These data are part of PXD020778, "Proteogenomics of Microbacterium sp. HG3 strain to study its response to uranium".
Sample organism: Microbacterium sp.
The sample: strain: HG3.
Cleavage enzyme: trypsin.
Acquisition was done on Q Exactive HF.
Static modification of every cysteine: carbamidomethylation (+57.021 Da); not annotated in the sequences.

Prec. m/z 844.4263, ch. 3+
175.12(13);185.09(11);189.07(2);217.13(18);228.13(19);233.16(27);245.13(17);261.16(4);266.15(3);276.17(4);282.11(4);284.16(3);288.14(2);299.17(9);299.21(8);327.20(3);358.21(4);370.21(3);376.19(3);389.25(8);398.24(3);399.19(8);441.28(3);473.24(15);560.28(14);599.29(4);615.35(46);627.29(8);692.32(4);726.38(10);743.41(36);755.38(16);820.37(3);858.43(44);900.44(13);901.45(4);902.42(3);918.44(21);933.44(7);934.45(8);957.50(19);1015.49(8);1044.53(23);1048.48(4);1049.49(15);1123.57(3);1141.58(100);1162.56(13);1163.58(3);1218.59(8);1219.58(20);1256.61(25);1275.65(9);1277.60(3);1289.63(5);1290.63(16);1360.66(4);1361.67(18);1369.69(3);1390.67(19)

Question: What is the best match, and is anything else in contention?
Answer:
1. LFDNHKYPFIDPSVDQPELTR	99%

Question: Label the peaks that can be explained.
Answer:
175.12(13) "y1";185.09(11) "internal PS";189.07(2) "?";217.13(18) "internal PF-CO";228.13(19) "?";233.16(27) "a2";245.13(17) "internal PF";261.16(4) "b2";266.15(3) "internal PSV-H2O";276.17(4) "y2";282.11(4) "?";284.16(3) "internal PSV";288.14(2) "?";299.17(9) "y5-H2O(2+)";299.21(8) "?";327.20(3) "?";358.21(4) "internal PFI";370.21(3) "?";376.19(3) "b3";389.25(8) "y3";398.24(3) "?";399.19(8) "internal DPSV";441.28(3) "?";473.24(15) "internal PFID";560.28(14) "?";599.29(4) "a5";615.35(46) "y5";627.29(8) "b5";692.32(4) "?";726.38(10) "y6-NH3";743.41(36) "y6";755.38(16) "b6";820.37(3) "?";858.43(44) "y7";900.44(13) "b7-H2O";901.45(4) "?";902.42(3) "?";918.44(21) "b7";933.44(7) "?";934.45(8) "?";957.50(19) "y8";1015.49(8) "b8";1044.53(23) "y9";1048.48(4) "?";1049.49(15) "?";1123.57(3) "y10-H2O";1141.58(100) "y10";1162.56(13) "b9";1163.58(3) "?";1218.59(8) "?";1219.58(20) "?";1256.61(25) "y11";1275.65(9) "b10";1277.60(3) "?";1289.63(5) "?";1290.63(16) "?";1360.66(4) "?";1361.67(18) "?";1369.69(3) "y12";1390.67(19) "b11"

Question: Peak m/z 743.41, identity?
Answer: The peak at m/z 743.41 is y6: the last 6 residues (QPELTR), charge 1+.

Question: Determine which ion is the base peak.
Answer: m/z 1141.58 is labelled y10, which refers to the last 10 residues (PSVDQPELTR), charge 1+.